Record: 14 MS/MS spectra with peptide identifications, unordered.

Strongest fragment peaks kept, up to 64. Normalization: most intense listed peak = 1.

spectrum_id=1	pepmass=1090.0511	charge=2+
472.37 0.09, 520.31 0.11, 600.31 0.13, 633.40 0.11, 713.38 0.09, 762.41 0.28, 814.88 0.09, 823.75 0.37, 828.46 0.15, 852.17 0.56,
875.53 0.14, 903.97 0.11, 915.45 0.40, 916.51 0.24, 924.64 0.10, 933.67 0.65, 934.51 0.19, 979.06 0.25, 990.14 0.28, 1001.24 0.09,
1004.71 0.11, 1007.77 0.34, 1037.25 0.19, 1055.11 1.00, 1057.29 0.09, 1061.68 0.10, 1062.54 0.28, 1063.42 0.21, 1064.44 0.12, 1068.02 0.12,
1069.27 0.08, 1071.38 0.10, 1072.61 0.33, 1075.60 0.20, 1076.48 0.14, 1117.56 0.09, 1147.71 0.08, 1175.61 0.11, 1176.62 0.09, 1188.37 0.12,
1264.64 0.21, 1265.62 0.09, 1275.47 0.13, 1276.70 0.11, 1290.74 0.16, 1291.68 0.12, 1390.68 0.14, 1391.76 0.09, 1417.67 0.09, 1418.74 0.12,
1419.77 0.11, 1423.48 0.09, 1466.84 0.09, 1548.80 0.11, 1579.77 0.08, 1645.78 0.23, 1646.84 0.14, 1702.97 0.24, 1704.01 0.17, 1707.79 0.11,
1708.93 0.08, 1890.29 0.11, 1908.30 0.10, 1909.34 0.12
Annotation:
520.31: y4
633.40: y5
762.41: y6
875.53: y7
1075.60: y9
1390.68: y12
1548.80: y14
1645.78: y15
823.75: y15++
1702.97: y16
852.17: y16++
933.67: y17++
990.14: y18++
1417.67: b14
924.64: y17-H2O++
1076.48: y9 13C
1391.76: y12 13C
1646.84: y15 13C
1704.01: y16 13C
Proposed peptide: EAIYGPGTDEASLIEILMTR
P(correct): 99%
Formula: C95H155N23O33S; Error: -0.1 ppm

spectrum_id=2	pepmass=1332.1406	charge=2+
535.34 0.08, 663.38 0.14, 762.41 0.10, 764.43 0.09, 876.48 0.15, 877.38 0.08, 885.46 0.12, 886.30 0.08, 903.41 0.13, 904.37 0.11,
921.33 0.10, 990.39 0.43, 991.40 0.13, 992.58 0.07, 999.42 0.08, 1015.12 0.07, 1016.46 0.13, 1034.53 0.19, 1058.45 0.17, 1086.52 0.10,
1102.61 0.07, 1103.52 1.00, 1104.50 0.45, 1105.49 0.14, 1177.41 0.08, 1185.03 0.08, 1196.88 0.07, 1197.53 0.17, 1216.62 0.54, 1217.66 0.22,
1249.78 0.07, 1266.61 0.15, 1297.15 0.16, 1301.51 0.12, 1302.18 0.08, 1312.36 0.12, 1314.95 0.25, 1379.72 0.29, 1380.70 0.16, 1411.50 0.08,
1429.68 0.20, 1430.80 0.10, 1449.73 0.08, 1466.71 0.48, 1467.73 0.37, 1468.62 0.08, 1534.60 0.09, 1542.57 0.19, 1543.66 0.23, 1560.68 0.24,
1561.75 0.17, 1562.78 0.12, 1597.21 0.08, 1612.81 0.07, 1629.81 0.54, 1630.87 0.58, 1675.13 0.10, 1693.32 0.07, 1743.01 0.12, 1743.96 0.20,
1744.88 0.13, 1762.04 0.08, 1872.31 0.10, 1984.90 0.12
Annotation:
535.34: y4
663.38: y5
762.41: y6
876.48: y7
990.39: y8
1103.52: y9
1216.62: y10
1379.72: y11
1466.71: y12
1629.81: y13
1743.01: y14
921.33: b9
1034.53: b10
1197.53: b11
1560.68: b14
1086.52: y9-NH3
1449.73: y12-NH3
1612.81: y13-NH3
1177.41: y20-H2O++
903.41: b9-H2O
1016.46: b10-H2O
1266.61: b12-H2O
1429.68: b13-H2O
1543.66: b14-NH3
764.43: a8
877.38: y7 13C
991.40: y8 13C
1104.50: y9 13C
1217.66: y10 13C
1380.70: y11 13C
1430.80: b13-H2O 13C
1467.73: y12 13C
1561.75: b14 13C
1630.87: y13 13C
Proposed peptide: SFGGISDQEIYSYILNNVQEQMK
P(correct): 99%
Formula: C117H179N29O40S; Error: +3.1 ppm

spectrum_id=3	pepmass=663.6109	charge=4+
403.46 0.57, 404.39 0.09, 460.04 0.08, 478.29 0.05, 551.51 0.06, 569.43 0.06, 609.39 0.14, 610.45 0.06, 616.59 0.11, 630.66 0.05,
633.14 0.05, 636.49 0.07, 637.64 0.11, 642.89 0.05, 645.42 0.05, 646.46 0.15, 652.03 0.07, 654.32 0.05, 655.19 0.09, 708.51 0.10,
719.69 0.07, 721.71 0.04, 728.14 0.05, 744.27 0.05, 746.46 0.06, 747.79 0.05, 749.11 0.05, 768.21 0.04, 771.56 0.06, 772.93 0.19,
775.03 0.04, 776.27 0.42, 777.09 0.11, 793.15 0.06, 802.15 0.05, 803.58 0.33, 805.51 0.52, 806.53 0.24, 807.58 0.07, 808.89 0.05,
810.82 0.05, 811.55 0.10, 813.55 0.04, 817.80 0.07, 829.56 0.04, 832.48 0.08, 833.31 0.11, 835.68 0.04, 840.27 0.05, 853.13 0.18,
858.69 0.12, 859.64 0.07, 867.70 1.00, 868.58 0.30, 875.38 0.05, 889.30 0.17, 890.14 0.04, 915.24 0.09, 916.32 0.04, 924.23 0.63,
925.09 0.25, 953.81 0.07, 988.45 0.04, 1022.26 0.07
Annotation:
478.29: y4
609.39: y5
708.51: y6
805.51: y7
403.46: y7++
460.04: y8++
776.27: y14++
832.48: y15++
889.30: y16++
953.81: y17++
803.58: y22+++
633.14: b6
746.46: b7
875.38: b8
988.45: b9
867.70: b16++
924.23: b17++
1022.26: b19++
858.69: b16-H2O++
915.24: b17-H2O++
610.45: y5 13C
806.53: y7 13C
Proposed peptide: LMSGDELEILIHPEGVLPVMAFLK
P(correct): 99%
Formula: C122H199N27O34S2; Error: +1.2 ppm

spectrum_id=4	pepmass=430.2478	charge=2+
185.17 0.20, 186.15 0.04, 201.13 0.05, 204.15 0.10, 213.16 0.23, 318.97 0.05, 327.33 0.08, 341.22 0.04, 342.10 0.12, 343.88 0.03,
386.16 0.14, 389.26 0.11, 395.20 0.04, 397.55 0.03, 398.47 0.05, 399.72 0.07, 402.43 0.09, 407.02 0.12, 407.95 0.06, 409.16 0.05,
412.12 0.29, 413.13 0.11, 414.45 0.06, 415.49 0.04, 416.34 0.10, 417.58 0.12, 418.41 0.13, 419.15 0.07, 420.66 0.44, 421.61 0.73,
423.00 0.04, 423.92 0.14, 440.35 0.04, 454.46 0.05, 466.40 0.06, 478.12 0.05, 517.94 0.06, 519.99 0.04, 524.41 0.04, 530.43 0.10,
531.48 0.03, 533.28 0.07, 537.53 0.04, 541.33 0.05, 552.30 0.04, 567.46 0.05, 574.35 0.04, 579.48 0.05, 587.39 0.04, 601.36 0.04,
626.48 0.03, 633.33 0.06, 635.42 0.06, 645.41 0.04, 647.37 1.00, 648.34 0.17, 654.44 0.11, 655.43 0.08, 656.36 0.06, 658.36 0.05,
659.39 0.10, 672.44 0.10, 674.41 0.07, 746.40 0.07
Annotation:
204.15: y2
533.28: y5
647.37: y6
746.40: y7
213.16: b2
327.33: b3
440.35: b4
541.33: b5
524.41: b5-NH3
185.17: a2
421.61: prec-H2O++
648.34: y6 13C
Proposed peptide: IVNLTDGK
P(correct): 99%
Formula: C37H66N10O13; Error: -0.0 ppm

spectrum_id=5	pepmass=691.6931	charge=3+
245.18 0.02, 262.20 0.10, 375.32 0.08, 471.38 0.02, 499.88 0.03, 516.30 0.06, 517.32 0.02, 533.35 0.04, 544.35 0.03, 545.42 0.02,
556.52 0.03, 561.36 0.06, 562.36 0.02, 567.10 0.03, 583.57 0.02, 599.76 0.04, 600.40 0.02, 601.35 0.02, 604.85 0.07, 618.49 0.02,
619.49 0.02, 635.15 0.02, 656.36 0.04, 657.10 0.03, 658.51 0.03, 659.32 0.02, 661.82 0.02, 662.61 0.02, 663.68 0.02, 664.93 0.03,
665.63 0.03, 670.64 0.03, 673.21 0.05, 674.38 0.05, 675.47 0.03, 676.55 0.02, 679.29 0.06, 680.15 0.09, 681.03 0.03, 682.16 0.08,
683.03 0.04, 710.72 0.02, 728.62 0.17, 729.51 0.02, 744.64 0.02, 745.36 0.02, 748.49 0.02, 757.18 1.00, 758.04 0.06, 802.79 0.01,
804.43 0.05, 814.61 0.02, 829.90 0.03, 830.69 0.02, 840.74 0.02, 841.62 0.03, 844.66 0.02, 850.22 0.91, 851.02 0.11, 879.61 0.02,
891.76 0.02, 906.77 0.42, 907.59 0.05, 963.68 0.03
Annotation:
804.43: y8
499.88: y10++
556.52: y11++
728.62: y15++
757.18: y16++
850.22: y17++
906.77: y18++
963.68: y19++
262.20: b2
375.32: b3
561.36: b4
618.49: b5
544.35: b4-NH3
601.35: b5-NH3
562.36: b4 13C
Proposed peptide: FNLWGGSLSIGHPFGATGVR
P(correct): 99%
Formula: C96H141N27O25; Error: -0.8 ppm

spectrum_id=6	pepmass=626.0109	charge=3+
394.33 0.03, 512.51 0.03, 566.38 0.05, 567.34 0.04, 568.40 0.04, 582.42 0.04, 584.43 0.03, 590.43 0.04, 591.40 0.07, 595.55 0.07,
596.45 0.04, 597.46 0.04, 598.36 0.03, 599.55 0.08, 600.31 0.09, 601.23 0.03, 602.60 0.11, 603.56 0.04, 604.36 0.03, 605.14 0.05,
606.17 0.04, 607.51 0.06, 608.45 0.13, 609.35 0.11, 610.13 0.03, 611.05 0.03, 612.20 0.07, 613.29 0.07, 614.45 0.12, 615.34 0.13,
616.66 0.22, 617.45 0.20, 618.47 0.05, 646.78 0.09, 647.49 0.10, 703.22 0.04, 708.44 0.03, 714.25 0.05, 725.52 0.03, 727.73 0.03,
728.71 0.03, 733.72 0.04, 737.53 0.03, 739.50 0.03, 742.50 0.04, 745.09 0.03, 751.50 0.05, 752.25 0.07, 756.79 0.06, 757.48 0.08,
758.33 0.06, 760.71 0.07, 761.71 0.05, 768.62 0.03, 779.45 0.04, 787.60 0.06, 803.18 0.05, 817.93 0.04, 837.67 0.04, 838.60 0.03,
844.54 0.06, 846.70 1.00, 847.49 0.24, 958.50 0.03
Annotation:
846.70: y17++
602.60: y18+++
584.43: b6
599.55: b13++
646.78: y13++ or b14-H2O++
Proposed peptide: ALGDNISTSGPPSLPPKPK
P(correct): 90%
Formula: C83H138N22O27; Error: +0.4 ppm

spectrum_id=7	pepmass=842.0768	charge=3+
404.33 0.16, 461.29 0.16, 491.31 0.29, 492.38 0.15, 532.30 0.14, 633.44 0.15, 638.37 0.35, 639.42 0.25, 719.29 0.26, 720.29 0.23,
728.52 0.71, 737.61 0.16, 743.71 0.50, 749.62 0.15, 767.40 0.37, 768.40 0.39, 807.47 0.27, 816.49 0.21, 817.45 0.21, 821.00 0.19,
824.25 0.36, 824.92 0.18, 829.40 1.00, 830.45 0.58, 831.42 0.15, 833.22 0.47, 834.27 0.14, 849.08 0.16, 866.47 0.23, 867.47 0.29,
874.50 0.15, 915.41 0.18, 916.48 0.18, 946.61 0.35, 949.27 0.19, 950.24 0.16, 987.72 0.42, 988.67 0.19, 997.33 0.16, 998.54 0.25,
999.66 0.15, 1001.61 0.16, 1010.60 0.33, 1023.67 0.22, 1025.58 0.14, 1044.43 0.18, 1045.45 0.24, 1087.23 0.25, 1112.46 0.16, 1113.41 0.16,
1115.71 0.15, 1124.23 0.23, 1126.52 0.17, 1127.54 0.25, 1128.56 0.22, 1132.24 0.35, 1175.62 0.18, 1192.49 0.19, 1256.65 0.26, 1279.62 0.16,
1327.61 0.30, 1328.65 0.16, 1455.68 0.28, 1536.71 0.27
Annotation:
461.29: y4
532.30: y5
633.44: y6
949.27: y9
1112.46: y10
1010.60: y18++
829.40: b7
946.61: b16++
997.33: b17++
1132.24: b20++
1175.62: b21++
816.49: y8-H2O
817.45: y8-NH3
1023.67: b9 or b18-H2O++
830.45: b7 13C
Proposed peptide: FMPEPNLPPLYLYDNSTAAQSR
P(correct): 90%
Formula: C114H170N28O35S; Error: -0.7 ppm

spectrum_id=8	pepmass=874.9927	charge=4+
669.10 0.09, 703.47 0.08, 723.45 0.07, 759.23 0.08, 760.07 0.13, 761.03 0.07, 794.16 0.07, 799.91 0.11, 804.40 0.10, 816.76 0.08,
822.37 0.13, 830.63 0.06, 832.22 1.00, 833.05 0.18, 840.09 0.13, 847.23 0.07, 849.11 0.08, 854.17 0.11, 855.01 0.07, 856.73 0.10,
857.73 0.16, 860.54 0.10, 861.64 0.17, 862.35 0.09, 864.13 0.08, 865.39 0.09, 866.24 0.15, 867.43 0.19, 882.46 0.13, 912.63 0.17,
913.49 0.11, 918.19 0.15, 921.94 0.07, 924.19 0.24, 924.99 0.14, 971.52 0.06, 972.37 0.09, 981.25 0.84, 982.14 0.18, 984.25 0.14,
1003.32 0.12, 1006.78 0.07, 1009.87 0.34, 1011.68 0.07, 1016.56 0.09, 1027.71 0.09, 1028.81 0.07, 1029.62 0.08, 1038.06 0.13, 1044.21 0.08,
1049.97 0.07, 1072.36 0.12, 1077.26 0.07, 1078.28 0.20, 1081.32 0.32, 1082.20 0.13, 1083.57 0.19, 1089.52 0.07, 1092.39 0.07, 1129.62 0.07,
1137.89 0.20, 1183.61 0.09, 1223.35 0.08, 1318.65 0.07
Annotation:
912.63: y9
1011.68: y10
832.22: y17++
924.19: y19++
981.25: y20++
1038.06: y21++
1081.32: y22++
1137.89: y23++
1016.56: y30+++
918.19: b17++
1009.87: b19++
1318.65: b12-H2O
913.49: y9 13C
Proposed peptide: TFTTDDLSQTLLSLNLAPSAVLIAVPGKPSVISK
P(correct): 90%
Formula: C158H266N38O50; Error: -0.7 ppm

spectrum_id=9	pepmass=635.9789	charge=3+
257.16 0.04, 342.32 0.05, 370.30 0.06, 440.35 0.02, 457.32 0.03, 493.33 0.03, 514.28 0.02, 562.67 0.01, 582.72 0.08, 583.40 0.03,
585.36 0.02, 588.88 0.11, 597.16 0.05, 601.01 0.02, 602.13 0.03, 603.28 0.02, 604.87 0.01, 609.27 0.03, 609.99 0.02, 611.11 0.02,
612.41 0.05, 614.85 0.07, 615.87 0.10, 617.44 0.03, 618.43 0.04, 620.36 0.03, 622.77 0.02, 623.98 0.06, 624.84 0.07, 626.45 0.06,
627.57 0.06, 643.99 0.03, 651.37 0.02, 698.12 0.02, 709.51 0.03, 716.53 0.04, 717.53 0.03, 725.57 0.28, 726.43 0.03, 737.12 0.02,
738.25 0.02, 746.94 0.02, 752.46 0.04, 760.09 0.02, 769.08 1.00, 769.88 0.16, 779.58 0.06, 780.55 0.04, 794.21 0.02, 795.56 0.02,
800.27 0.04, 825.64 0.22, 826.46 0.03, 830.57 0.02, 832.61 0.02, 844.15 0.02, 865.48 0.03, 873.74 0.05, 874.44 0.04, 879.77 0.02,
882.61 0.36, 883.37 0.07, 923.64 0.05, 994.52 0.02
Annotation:
643.99: y11++
725.57: y12++
769.08: y13++
825.64: y14++
882.61: y15++
588.88: y15+++
370.30: b4
457.32: b5
620.36: b6
582.72: y15-H2O+++
Proposed peptide: AANISYGSDITFEDFKK
P(correct): 90%
Formula: C86H128N20O29; Error: -0.4 ppm

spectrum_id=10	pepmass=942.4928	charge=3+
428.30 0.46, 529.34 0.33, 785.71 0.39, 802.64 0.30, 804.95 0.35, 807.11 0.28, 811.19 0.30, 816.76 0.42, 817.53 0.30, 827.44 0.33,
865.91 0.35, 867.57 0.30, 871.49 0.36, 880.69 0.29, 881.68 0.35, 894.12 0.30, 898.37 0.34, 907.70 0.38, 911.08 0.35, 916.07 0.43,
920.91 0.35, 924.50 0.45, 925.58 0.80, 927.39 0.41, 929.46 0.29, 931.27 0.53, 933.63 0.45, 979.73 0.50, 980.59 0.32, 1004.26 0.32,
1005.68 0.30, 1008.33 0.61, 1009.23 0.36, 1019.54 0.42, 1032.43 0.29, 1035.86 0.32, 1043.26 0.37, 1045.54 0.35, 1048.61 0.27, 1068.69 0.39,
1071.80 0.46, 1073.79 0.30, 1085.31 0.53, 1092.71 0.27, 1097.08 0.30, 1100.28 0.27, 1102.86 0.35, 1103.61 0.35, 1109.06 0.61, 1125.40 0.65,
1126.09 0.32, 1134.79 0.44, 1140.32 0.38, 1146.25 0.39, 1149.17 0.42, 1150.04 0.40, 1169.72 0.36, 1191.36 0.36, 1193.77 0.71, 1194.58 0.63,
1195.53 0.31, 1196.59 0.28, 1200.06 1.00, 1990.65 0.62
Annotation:
428.30: y4
529.34: y5
927.39: y9
931.27: y18++
979.73: y19++
1008.33: y20++
1125.40: y22++
811.19: b7
1149.17: b22++
1200.06: b23++
1005.68: b19-H2O++
Proposed peptide: VVNTYYAGPPSVITSFTTELGVTGPVR
P(correct): 90%
Formula: C129H201N31O40; Error: -2.9 ppm

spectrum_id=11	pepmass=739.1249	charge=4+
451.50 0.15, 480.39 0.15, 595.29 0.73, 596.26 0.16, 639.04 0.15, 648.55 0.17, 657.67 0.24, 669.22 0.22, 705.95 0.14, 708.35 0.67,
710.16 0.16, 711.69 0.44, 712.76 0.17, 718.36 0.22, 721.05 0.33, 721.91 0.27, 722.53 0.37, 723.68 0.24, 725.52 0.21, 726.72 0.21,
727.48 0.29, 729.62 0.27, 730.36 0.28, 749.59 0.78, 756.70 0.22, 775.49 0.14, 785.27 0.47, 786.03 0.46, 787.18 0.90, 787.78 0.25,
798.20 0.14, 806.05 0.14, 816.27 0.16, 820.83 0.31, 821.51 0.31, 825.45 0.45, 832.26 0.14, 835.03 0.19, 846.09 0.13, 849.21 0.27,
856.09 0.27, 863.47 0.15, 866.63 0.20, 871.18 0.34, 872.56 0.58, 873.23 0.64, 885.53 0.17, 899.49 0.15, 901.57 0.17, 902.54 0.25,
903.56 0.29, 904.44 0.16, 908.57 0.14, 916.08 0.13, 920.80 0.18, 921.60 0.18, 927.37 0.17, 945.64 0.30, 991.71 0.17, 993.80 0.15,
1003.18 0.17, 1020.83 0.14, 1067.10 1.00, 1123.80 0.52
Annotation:
595.29: y5
708.35: y6
821.51: y7
916.08: y15++
725.52: b7
816.27: b15++
945.64: b17++
1003.18: b18++
749.59: b20+++
787.18: b21+++
825.45: b22+++
480.39: y4 or b5-NH3
711.69: y18+++ or b19+++
1123.80: b20++ or b11
596.26: y5 13C
Proposed peptide: SKPAILDPETAELQHQMDQLLDAAYR
P(correct): 99%
Formula: C128H205N35O43S; Error: +1.8 ppm

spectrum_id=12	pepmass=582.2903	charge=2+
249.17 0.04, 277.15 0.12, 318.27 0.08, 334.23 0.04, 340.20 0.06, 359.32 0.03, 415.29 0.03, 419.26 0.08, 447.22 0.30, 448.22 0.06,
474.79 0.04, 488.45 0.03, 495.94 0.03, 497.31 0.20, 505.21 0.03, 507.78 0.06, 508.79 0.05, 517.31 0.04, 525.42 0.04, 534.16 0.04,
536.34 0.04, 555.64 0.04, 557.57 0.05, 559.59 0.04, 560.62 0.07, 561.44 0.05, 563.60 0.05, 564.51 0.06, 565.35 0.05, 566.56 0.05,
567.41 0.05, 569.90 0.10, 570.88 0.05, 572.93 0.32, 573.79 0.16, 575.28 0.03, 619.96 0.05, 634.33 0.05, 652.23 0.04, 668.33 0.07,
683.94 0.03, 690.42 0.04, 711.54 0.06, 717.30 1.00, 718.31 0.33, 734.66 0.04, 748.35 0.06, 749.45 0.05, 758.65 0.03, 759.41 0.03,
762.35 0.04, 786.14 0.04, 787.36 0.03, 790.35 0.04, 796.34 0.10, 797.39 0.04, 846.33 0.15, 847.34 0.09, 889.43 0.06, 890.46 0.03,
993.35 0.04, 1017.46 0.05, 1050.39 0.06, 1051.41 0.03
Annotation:
505.21: y4
717.30: y6
846.33: y7
993.35: y8
497.31: y8++
1050.39: y9
318.27: b3
447.22: b4
790.35: b7
889.43: b8
1017.46: b9
419.26: a4
762.35: a7
572.93: prec-H2O++
448.22: b4 13C
718.31: y6 13C
847.34: y7 13C
890.46: b8 13C
1051.41: y9 13C
Proposed peptide: LGFEPDMVQK
P(correct): 99%
Formula: C52H82N12O16S; Error: -2.7 ppm

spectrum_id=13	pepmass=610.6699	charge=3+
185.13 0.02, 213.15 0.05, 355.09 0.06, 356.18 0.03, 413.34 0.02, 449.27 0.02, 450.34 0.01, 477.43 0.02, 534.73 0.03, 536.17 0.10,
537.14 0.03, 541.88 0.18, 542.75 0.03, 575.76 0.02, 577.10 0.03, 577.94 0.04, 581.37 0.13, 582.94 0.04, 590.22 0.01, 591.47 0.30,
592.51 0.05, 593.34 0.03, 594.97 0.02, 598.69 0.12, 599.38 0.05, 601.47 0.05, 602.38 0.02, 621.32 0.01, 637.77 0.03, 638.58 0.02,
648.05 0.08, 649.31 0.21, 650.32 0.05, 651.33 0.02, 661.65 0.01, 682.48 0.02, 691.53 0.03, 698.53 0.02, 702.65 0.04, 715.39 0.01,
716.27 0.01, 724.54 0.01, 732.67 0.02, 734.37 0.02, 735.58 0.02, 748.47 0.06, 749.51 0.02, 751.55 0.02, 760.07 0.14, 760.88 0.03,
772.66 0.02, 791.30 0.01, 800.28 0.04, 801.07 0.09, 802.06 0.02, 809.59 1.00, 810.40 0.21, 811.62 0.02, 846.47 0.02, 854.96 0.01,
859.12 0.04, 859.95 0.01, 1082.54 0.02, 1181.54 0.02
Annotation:
449.27: y4
536.17: y5
649.31: y6
748.47: y7
581.37: y10++
637.77: y11++
702.65: y12++
760.07: y13++
809.59: y14++
859.12: y15++
213.15: b2
541.88: b9++
591.47: b10++
648.05: b11++
691.53: b12++
537.14: y5 13C
650.32: y6 13C
749.51: y7 13C
Proposed peptide: IVVDELRQEVLSTNSK
P(correct): 99%
Formula: C78H136N22O28; Error: -0.9 ppm

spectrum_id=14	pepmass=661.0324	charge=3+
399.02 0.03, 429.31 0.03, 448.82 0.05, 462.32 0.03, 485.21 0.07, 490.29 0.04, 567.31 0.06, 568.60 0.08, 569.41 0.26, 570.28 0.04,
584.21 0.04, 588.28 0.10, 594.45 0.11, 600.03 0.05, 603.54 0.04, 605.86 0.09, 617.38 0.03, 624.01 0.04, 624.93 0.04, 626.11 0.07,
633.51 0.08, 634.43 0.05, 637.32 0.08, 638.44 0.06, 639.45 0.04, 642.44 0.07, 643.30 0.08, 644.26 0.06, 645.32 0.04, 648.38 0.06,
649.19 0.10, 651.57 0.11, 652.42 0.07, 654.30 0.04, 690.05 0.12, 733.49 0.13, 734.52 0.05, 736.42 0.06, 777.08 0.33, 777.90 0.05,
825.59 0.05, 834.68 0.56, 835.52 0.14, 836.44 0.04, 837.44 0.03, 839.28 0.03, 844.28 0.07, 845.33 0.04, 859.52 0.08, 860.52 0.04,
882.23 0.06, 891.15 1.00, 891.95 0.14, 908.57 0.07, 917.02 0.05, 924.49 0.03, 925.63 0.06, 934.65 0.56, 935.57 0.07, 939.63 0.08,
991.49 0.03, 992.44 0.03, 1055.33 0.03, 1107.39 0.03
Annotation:
569.41: y10++
633.51: y11++
690.05: y12++
733.49: y13++
777.08: y14++
834.68: y15++
891.15: y16++
594.45: y16+++
934.65: y17++
429.31: b4
Proposed peptide: ISLDSSLQPPKPVITEEK
P(correct): 99%
Formula: C88H149N21O30; Error: -1.3 ppm

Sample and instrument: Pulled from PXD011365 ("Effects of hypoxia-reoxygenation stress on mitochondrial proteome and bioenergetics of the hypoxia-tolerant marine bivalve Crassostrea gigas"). Taxonomy: Magallana gigas. The protease here was trypsin. Fragment masses are of low resolution, good to about 0.5 m/z.